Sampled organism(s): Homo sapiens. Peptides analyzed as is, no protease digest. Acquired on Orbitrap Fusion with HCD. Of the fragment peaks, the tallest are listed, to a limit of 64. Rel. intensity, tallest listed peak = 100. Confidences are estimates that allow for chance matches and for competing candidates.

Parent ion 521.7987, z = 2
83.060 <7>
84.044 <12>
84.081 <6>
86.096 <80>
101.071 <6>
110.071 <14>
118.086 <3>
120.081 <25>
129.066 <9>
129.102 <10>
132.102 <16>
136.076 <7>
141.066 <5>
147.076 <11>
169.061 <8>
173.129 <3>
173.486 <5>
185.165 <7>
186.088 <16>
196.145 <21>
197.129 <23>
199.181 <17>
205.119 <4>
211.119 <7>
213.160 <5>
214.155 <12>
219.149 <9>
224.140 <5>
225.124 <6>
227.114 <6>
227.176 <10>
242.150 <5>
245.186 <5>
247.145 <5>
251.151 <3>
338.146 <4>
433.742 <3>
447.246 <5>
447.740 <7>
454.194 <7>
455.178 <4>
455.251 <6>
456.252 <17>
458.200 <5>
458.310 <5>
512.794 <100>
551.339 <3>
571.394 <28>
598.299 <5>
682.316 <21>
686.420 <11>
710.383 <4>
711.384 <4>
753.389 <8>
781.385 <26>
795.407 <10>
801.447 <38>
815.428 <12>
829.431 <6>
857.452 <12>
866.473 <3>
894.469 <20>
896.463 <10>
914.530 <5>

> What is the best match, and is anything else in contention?
QLDDARVIL
P(correct): 0.99

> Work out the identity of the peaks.
84.04 (immonium Q-NH3); 86.10 (immonium L/I); 101.07 (a1); 132.10 (y1); 185.17 (int VI-CO); 213.16 (int VI); 214.16 (a2); 224.14 (b2-H2O); 225.12 (b2-NH3); 227.18 (y2-H2O); 242.15 (b2); 245.19 (y2); 447.25 (b8-H2O++); 447.74 (b8-NH3++); 454.19 (b4-H2O); 455.18 (b4-NH3); 456.25 (b8++); 458.20 (int DDAR); 512.79 (precursor-H2O++); 571.39 (y5); 682.32 (b6-NH3); 686.42 (y6); 781.39 (b7-NH3); 801.45 (y7); 894.47 (b8-NH3); 914.53 (y8)